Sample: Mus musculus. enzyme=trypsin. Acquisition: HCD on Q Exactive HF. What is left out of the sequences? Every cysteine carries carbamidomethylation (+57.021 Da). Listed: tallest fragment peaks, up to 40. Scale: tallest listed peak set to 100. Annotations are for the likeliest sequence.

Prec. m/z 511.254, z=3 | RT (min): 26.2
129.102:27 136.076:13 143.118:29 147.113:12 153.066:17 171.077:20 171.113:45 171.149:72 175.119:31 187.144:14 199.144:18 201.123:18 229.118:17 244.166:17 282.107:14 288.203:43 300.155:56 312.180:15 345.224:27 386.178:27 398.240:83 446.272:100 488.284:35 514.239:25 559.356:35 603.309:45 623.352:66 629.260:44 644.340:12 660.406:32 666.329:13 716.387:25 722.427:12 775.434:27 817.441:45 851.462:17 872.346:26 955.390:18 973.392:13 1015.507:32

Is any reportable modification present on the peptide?
No modifications to list.

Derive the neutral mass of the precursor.
Computed: 1530.740 Da. Method: (m/z − 1.00728) × 3.

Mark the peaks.
mz,ion
175.119,y1
288.203,y2
345.224,y3
446.272,y4
559.356,y5
660.406,y6
775.434,y7
386.178,b3
514.239,b4
629.260,b5
872.346,b7
973.392,b8
955.390,b8-18

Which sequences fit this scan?
  RNDQDQDTITGLR: 0.99

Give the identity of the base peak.
The ion y4 accounts for m/z 446.272: the last 4 residues (TGLR), charge 1+.

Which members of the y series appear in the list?
y1, y2, y3, y4, y5, y6 and y7.

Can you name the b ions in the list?
b3, b4, b5, b7 and b8.

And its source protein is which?
Nebulin (Neb, A0A571BF58), residues 7339 to 7351; the same sequence is also encoded elsewhere (other genes: 1).